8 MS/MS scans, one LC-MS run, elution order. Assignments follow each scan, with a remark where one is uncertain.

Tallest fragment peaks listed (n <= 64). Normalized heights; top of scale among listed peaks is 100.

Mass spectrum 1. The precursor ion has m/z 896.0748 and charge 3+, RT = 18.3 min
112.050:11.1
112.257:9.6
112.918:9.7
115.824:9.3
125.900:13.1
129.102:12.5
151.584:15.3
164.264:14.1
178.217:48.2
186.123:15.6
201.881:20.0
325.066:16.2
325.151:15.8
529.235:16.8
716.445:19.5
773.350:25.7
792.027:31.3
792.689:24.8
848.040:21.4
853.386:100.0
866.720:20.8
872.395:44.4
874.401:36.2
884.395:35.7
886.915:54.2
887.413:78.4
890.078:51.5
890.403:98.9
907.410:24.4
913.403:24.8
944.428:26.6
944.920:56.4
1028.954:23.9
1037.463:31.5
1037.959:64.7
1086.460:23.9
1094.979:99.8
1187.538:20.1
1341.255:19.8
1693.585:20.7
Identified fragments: none made
Candidate: unassigned

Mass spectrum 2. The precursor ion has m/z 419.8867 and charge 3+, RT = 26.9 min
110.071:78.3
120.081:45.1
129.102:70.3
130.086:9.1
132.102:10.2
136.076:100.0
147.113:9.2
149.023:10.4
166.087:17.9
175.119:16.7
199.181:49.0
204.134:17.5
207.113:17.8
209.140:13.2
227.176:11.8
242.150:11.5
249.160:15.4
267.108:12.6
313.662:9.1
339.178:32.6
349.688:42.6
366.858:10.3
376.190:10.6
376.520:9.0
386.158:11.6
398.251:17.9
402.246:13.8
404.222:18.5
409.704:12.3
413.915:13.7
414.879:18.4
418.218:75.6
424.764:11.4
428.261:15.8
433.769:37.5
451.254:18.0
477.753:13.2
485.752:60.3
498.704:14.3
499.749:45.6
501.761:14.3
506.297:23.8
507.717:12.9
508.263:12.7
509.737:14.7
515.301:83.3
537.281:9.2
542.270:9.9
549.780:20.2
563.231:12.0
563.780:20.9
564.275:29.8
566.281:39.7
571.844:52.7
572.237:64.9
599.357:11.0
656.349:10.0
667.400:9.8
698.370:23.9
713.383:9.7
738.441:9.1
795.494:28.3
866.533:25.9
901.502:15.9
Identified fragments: 110.071 [imm(H)] | 132.102 [y1] | 136.076 [imm(Y)] | 242.150 [y2-H2O] | 349.688 [b5 2+] | 409.704 [b6-NH3 2+] | 418.218 [b6 2+] | 499.749 [b7 2+] | 542.270 [b4] | 563.780 [b8 2+] | 698.370 [b5]
Candidate: RQQERHYQL (95%)
Theoretical neutral mass: 1256.6374 Da
Mass error: +0.7 ppm
Bonds covered: 5 of 8
Residues whose order the peaks leave open: R1-E4

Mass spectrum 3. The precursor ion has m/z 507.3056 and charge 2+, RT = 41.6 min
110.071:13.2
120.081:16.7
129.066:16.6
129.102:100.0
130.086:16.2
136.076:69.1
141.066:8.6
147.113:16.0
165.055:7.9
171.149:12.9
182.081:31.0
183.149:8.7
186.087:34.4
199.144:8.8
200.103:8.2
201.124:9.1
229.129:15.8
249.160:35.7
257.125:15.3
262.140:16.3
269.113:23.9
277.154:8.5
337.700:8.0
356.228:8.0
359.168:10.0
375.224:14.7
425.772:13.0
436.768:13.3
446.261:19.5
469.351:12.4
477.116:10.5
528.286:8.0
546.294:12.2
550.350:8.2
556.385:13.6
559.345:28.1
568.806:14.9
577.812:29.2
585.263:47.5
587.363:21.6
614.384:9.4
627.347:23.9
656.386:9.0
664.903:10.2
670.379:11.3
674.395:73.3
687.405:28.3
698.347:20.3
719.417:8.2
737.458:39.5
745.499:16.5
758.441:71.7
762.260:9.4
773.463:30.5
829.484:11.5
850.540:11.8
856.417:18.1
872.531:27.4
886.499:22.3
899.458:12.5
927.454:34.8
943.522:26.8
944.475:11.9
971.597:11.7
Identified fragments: 136.076 [imm(Y)] | 182.081 [y1] | 249.160 [a2] | 269.113 [y2] | 277.154 [b2] | 425.772 [y7 2+] | 737.458 [y6] | 745.499 [b6] | 850.540 [y7]
Candidate: YLKKVISY (45%)

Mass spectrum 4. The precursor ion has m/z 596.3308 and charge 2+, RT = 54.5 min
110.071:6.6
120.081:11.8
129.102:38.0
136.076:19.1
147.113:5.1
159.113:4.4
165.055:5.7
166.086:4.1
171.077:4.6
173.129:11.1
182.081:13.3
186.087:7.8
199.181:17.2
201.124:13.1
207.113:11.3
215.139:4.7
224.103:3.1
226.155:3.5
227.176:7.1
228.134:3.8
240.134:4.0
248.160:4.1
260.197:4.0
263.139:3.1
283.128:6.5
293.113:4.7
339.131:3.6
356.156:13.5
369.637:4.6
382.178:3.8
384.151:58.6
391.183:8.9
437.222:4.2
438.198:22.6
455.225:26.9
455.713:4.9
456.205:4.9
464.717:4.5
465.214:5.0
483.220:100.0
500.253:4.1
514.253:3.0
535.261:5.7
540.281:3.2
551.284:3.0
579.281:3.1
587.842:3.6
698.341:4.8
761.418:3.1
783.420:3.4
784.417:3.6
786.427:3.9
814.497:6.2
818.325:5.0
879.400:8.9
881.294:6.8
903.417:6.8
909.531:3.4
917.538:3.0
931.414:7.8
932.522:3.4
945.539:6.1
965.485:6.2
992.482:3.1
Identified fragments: none made
Candidate: no confident match

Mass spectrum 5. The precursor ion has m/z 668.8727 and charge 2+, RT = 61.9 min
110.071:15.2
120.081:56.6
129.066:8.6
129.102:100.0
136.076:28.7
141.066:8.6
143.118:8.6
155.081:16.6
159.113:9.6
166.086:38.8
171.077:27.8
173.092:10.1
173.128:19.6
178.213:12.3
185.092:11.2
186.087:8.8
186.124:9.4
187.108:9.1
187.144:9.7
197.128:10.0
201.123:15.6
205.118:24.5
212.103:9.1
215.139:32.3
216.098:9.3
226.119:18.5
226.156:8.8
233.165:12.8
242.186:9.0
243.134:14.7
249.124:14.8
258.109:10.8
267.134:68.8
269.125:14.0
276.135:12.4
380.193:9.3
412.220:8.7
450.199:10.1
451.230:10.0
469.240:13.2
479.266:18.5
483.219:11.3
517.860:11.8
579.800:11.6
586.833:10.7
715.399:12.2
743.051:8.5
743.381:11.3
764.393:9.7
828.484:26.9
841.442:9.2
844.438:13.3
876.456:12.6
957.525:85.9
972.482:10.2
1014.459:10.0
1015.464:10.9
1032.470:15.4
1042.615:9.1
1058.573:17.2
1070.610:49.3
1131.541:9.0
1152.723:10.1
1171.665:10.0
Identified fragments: 120.081 [imm(F)] | 166.086 [y1] | 242.186 [b2] | 249.124 [y2-H2O] | 267.134 [y2] | 479.266 [b8 2+] | 715.399 [b6] | 828.484 [b7] | 957.525 [b8] | 1042.615 [a9] | 1070.610 [b9] | 1171.665 [b10]
Candidate: KIKSEEIEITF (98%)
Theoretical neutral mass: 1335.7286 Da
Mass error: +1.7 ppm
Bonds covered: 6 of 10
Species: Homo sapiens
Residues whose order the peaks leave open: K1-I2, K3-E6

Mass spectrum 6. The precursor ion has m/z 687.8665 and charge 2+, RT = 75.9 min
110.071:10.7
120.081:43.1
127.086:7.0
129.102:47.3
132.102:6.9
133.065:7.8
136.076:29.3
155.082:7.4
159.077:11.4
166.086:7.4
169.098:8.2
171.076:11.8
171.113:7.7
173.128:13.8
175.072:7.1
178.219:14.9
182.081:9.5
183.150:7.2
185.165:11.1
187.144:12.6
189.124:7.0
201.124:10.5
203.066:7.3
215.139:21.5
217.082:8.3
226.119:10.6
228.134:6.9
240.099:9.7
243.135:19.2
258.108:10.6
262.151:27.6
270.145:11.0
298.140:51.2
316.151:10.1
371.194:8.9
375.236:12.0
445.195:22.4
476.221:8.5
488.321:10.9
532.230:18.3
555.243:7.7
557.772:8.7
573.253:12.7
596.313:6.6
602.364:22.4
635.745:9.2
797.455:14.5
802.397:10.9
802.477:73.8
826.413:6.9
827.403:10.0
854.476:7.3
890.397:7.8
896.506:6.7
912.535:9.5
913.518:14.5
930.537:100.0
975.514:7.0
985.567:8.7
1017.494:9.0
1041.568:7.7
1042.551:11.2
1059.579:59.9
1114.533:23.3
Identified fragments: 173.128 [internal SL-CO] | 175.072 [a2] | 201.124 [internal SL] | 203.066 [b2] | 215.139 [internal LE-CO] | 228.134 [internal NL] | 240.099 [internal EQ-H2O] | 243.135 [internal LE] | 258.108 [internal EQ] | 262.151 [y2] | 298.140 [b3-H2O] | 316.151 [b3] | 371.194 [internal LEQ] | 375.236 [y3] | 445.195 [b4] | 488.321 [y4] | 555.243 [b5-H2O] | 573.253 [b5] | 602.364 [y5] | 802.477 [y7] | 912.535 [y8-H2O] | 913.518 [y8-NH3] | 930.537 [y8] | 1041.568 [y9-H2O] | 1042.551 [y9-NH3] | 1059.579 [y9]
Candidate: DSLEQISNLISR (99%)
Theoretical neutral mass: 1373.7151 Da
Mass error: +2.5 ppm
Bonds covered: 8 of 11
Species: Homo sapiens
Residues whose order the peaks leave open: D1-S2, I6-S7, S11-R12

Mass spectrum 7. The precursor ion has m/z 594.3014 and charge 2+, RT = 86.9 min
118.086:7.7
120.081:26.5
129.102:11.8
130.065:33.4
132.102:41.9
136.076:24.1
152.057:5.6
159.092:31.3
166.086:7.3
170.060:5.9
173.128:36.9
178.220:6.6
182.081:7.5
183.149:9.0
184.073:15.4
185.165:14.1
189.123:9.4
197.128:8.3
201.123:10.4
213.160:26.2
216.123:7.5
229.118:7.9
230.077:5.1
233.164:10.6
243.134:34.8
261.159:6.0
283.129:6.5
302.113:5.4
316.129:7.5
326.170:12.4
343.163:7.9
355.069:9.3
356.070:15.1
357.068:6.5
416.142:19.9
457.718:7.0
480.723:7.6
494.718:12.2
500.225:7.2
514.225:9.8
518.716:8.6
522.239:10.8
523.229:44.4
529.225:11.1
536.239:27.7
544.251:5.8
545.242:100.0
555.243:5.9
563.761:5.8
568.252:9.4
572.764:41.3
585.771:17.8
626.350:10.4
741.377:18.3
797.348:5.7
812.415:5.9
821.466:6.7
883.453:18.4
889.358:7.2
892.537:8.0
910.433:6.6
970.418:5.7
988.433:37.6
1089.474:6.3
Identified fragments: 132.102 [y1] | 159.092 [imm(W)] | 185.165 [a2] | 213.160 [b2] | 243.134 [y2-H2O] | 544.251 [y4-H2O] | 626.350 [b6] | 741.377 [b7] | 910.433 [b8-NH3]
Candidate: VLINDADWEL (85%)
Theoretical neutral mass: 1186.5870 Da
Mass error: +1.0 ppm
Bonds covered: 4 of 9
Species: Homo sapiens
Residues whose order the peaks leave open: V1-L2, I3-A6, W8-E9

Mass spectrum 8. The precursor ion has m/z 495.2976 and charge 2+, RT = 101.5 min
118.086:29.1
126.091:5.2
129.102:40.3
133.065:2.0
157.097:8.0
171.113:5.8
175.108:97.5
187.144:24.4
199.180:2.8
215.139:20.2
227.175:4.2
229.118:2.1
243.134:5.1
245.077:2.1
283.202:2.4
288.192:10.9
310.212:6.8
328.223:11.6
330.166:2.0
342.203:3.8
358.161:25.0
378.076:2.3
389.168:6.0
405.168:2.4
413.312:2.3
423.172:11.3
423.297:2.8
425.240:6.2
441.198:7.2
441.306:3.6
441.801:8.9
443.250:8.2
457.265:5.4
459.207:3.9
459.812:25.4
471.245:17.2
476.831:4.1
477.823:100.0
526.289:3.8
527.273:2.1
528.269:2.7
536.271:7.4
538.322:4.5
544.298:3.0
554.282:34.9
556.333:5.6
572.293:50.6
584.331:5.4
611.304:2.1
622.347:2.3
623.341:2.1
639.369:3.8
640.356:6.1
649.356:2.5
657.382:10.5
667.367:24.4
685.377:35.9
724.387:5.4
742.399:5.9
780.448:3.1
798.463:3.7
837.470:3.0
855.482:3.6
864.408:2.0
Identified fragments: none made
Candidate: no confident match

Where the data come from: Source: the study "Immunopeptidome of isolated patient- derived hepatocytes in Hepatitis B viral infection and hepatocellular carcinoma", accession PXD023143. The biological material was derived from Homo sapiens. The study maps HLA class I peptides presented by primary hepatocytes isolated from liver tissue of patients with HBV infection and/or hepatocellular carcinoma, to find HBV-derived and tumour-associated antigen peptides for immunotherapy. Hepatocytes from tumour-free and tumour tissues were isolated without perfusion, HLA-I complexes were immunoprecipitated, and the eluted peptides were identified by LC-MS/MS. Experimental condition: extract: HLA-I bound peptides (immunoprecipitation). Prep note: protease digestion skipped. Tandem mass spectra were obtained on Orbitrap Fusion Lumos by means of HCD fragmentation.